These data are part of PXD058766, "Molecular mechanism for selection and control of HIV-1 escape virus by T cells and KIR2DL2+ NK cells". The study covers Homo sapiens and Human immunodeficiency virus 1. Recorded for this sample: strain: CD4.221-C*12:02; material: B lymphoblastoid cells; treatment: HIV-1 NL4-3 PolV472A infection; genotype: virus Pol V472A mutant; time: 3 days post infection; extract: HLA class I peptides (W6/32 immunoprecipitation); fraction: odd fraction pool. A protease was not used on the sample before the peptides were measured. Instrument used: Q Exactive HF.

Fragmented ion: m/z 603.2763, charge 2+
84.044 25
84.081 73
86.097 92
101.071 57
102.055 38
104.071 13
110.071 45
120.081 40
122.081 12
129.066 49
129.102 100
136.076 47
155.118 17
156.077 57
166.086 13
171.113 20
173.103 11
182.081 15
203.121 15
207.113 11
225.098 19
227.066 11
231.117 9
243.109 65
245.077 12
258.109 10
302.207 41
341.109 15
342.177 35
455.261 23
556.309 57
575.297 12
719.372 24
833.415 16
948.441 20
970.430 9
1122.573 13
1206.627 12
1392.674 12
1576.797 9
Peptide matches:
#1 GAEDNYTLVSH - 0.99
Mods: none | Theoretical neutral mass: 1204.5360 Da | Share of listed intensity explained: 60% | Bonds covered: 9 of 10 | Species: Homo sapiens | Precursor neutral mass: 1204.538 Da | Order not shown by the fragments: G1-A2
Fragment matches:
* 84.04 = imm. E-H2O
* 86.10 = imm. L/I
* 101.07 = a2
* 102.06 = imm. E
* 110.07 = imm. H
* 129.07 = b2
* 136.08 = imm. Y
* 156.08 = y1
* 225.10 = y2-H2O
* 227.07 = int(ED-H2O)
* 243.11 = y2
* 245.08 = int(ED)
* 258.11 = b3
* 342.18 = y3
* 455.26 = y4
* 556.31 = y5
* 719.37 = y6
* 833.42 = y7
* 948.44 = y8